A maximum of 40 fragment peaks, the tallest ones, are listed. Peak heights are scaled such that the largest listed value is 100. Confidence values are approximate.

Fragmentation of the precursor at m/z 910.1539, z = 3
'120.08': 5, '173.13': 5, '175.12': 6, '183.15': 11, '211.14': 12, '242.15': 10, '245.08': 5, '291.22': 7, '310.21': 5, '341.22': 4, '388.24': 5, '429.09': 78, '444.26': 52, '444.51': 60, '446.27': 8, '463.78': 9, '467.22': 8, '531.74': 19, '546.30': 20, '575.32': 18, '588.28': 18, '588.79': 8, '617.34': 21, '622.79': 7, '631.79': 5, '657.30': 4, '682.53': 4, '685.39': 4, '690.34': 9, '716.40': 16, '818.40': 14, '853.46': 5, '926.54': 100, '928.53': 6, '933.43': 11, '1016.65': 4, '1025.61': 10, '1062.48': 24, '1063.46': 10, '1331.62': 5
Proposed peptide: (itraq4)-TSIEDQDELSSLLQVPLVAGTVNR
Est. probability: 0.99
Elemental formula: C114[13C]3H198N31[15N]O42
Calculated monoisotopic mass: 2727.4412 Da
Intensity explained: 50%
Backbone bonds with an ion: 13 of 23
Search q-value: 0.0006
Protein: Eukaryotic translation initiation factor 6 (EIF6, P56537)
Protein's organism: Homo sapiens
Observed mass: 2727.440 Da
Stretches of unproven order: T1-I3, L9-Q14, P16-L17, G20-T21, V22-N23
Peak annotations:
'120.08': 5 [?], '173.13': 5 [?], '175.12': 6 [y1], '183.15': 11 [PL-CO internal], '211.14': 12 [PL internal], '242.15': 10 [LQ internal], '245.08': 5 [ED internal], '291.22': 7 [?], '310.21': 5 [?], '341.22': 4 [?], '388.24': 5 [y3], '429.09': 78 [?], '444.26': 52 [?], '444.51': 60 [?], '446.27': 8 [b3], '463.78': 9 [y9 2+], '467.22': 8 [?], '531.74': 19 [?], '546.30': 20 [y5], '575.32': 18 [b4], '588.28': 18 [?], '588.79': 8 [?], '617.34': 21 [y6], '622.79': 7 [?], '631.79': 5 [?], '657.30': 4 [?], '682.53': 4 [?], '685.39': 4 [?], '690.34': 9 [b5], '716.40': 16 [y7], '818.40': 14 [b6], '853.46': 5 [?], '926.54': 100 [y9], '928.53': 6 [?], '933.43': 11 [b7], '1016.65': 4 [?], '1025.61': 10 [y10], '1062.48': 24 [b8], '1063.46': 10 [?], '1331.62': 5 [b11-H2O]

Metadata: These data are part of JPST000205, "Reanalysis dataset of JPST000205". Species of origin: Homo sapiens. The proteins underwent trypsin digestion. Measured on LTQ Orbitrap Velos.